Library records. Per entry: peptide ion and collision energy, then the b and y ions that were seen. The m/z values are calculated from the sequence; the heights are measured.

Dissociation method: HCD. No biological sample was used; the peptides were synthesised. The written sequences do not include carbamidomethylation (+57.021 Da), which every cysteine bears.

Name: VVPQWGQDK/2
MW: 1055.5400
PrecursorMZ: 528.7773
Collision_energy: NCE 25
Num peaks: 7
199.144 9 b2
429.709 100 y7++
447.220 1 y4
479.243 2 y8++
633.299 5 y5
761.358 1 y6
858.410 32 y7

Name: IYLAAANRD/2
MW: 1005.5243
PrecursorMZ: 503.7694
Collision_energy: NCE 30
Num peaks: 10
134.045 5 y1
277.155 63 b2
390.239 13 b3
404.189 6 y3
461.276 2 b4
475.226 20 y4
546.263 48 y5
617.300 74 y6
730.384 100 y7
893.448 20 y8

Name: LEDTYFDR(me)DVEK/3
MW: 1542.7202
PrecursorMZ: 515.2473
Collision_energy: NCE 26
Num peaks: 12
147.113 3 y1
243.134 14 b2
276.155 2 y2
358.161 2 b3
375.224 3 y3
461.735 2 y7++
543.267 6 y8++
593.791 16 y9++
651.304 100 y10++
660.367 2 y5
715.825 62 y11++
922.463 2 y7

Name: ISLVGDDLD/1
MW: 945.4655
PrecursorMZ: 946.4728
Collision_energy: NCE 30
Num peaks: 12
201.123 62 b2
247.129 19 y2
314.207 100 b3
362.156 5 y3
413.276 38 b4
470.297 8 b5
534.204 11 y5
585.324 19 b6
633.273 43 y6
700.351 41 b7
746.357 14 y7
813.435 5 b8

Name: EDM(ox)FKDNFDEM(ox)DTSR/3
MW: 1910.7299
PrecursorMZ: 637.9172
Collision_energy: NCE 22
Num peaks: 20
175.119 8 y1
245.077 18 b2
262.151 15 y2
313.134 24 y5++
363.199 26 y3
377.655 26 y6++
392.112 15 b3
435.169 29 y7++
478.226 86 y4
508.703 27 y8++
522.211 10 b8++
579.724 10 b9++
625.261 100 y5
687.286 30 y11++
754.304 96 y6
760.820 48 y12++
834.337 40 y13++
869.331 95 y7
896.345 21 b7
1043.414 9 b8

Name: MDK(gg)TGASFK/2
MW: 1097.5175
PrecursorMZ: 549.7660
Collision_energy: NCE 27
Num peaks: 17
147.113 19 y1
247.075 27 b2
294.181 16 y2
381.213 22 y3
426.732 54 y7++
452.250 10 y4
484.246 54 y8++
489.213 42 b3
509.272 59 y5
590.260 14 b4
610.320 100 y6
647.282 2 b5
718.319 9 b6
805.351 6 b7
852.457 52 y7
952.419 8 b8
967.484 66 y8

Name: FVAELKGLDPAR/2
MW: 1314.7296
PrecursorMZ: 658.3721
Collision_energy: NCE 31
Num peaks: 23
175.119 27 y1
247.144 22 b2
318.181 13 b3
343.209 100 y3
378.722 4 y7++
435.264 7 y8++
447.224 19 b4
458.236 5 y4
499.785 3 y9++
535.304 24 y10++
535.798 11 b10++
560.308 6 b5
571.320 3 y5
584.838 5 y11++
628.341 50 y6
745.424 2 b7
756.436 33 y7
869.520 21 y8
973.535 21 b9
998.563 9 y9
1069.600 28 y10
1070.588 9 b10
1141.625 2 b11

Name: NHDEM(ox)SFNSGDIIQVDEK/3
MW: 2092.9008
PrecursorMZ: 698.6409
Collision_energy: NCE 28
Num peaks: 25
147.113 10 y1
252.109 10 b2
276.155 17 y2
322.111 9 b5++
365.627 5 b6++
367.136 4 b3
391.182 30 y3
439.161 4 b7++
490.251 30 y4
496.179 20 b4
539.698 23 b9++
618.309 61 y5
625.723 20 b11++
643.214 30 b5
730.246 46 b6
731.393 100 y6
844.477 30 y7
877.315 26 b7
959.504 26 y8
991.357 19 b8
1016.526 42 y9
1103.558 40 y10
1217.601 31 y11
1250.438 31 b11
1363.522 11 b12

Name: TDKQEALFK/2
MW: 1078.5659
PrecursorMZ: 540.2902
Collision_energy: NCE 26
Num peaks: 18
147.113 30 y1
217.082 14 b2
294.181 31 y2
345.177 9 b3
393.703 1 b7++
407.265 7 y3
432.253 100 y7++
473.235 10 b4
478.302 15 y4
489.766 28 y8++
602.278 8 b5
607.345 21 y5
673.315 8 b6
735.404 54 y6
786.399 22 b7
863.499 22 y7
933.468 17 b8
978.525 4 y8

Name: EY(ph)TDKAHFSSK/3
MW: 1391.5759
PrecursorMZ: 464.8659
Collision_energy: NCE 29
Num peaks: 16
147.113 37 y1
234.145 25 y2
234.626 3 y4++
303.156 52 y5++
321.177 38 y3
338.674 26 y6++
373.080 10 b2
402.722 41 y7++
460.235 33 y8++
468.245 100 y4
510.759 52 y9++
580.226 6 b9++
605.304 35 y5
623.742 61 b10++
632.274 28 y10++
676.341 25 y6

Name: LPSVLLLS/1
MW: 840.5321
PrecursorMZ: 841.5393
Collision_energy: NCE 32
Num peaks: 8
211.144 8 b2
219.134 4 y2
298.176 18 b3
397.245 90 b4
510.329 100 b5
623.413 56 b6
728.455 2 y7
736.497 10 b7

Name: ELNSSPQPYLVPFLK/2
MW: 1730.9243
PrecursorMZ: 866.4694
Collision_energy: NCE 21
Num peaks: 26
147.113 5 y1
243.134 4 b2
260.197 6 y2
357.177 10 b3
407.265 1 y3
444.209 8 b4
504.318 100 y4
531.241 28 b5
601.353 24 y10++
603.386 18 y5
644.869 5 y11++
716.471 4 y6
745.406 10 y13++
756.352 8 b7
801.948 1 y14++
976.587 26 y8
1016.468 1 b9
1104.645 2 y9
1129.552 5 b10
1201.698 75 y10
1228.621 22 b11
1288.730 10 y11
1375.762 6 y12
1472.742 1 b13
1489.805 2 y13
1585.826 2 b14

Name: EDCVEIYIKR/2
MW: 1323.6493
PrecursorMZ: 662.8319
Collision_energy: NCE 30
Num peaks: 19
175.119 17 y1
245.077 7 b2
303.214 13 y2
405.107 26 b3
411.248 2 y6++
416.298 14 y3
460.782 3 y7++
504.176 6 b4
540.797 33 y8++
579.361 50 y4
598.311 12 y9++
633.218 6 b5
692.445 45 y5
746.303 3 b6
821.488 100 y6
909.366 2 b7
920.556 36 y7
1080.587 15 y8
1195.614 3 y9

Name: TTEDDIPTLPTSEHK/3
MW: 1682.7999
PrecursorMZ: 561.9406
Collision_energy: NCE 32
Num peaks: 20
147.113 6 y1
203.103 21 b2
284.172 15 y2
332.145 1 b3
349.677 40 y6++
406.219 3 y7++
413.214 3 y3
447.172 3 b4
500.246 10 y4
505.269 21 y9++
561.811 3 y10++
562.199 14 b5
601.294 13 y5
675.283 19 b6
698.347 100 y6
772.336 2 b7
811.431 10 y7
873.384 4 b8
912.479 8 y8
1009.531 34 y9